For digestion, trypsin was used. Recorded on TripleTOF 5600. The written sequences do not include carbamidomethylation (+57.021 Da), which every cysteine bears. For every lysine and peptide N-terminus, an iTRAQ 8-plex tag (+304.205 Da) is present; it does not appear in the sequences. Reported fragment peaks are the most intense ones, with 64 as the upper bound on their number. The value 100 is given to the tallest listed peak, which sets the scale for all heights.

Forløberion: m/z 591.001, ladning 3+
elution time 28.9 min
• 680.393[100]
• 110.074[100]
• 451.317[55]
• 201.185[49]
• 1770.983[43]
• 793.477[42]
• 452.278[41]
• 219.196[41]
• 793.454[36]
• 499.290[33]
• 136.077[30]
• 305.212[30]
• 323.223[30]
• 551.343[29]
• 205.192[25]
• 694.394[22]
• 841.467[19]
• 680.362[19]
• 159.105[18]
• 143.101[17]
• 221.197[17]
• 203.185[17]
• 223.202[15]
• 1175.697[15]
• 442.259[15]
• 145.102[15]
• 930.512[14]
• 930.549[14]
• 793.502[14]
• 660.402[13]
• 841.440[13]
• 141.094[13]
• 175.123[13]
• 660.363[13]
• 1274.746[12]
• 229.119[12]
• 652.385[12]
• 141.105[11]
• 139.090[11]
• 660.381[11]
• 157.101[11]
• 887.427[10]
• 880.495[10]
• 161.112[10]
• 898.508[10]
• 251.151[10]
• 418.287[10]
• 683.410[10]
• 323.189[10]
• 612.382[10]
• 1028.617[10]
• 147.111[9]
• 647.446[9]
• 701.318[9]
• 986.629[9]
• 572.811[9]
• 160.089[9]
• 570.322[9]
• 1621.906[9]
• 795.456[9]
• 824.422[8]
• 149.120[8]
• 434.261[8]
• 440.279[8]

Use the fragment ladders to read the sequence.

The precursor m/z of 591.001 at charge 3+ translates to a neutral mass of 1769.981 Da.

Series: y; read from: C-terminus; start: water plus a proton (19.018):
y1 451.317: +432.299 = K(+304.21)
y3 694.394: +243.077 = a gap (could be D + Q, or E + N, in either order)
y4 841.467: +147.073 = F
Delta mass, final y ion to intact peptide (MH+): 929.52 = an open gap

b ions, from the N-terminus, starting at a proton (1.007):
b1 452.278: +451.271 = F with the terminal +304.21
b2 551.343: +99.065 = V
b3 680.393: +129.050 = E
b4 793.477: +113.084 = L/I
b5 930.549: +137.072 = H

The steps fix FVELHF{243.077}K, where a mass stands for residues that they leave open. Any L could be I.

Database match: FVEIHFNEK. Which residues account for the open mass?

- NE: calculated 243.086, observed 243.077
Its calculated mass is 1769.993 Da, and the precursor gives 1769.981.

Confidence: confident
Peak assignments: 110.074 -> immonium H, 305.212 -> cleaved tag, 451.317 -> y1, 452.278 -> b1, 551.343 -> b2, 652.385 -> a3, 660.363 -> y8(2+), 680.393 -> b3, 694.394 -> y3, 793.477 -> b4, 841.467 -> y4, 930.549 -> b5, 1770.983 -> prec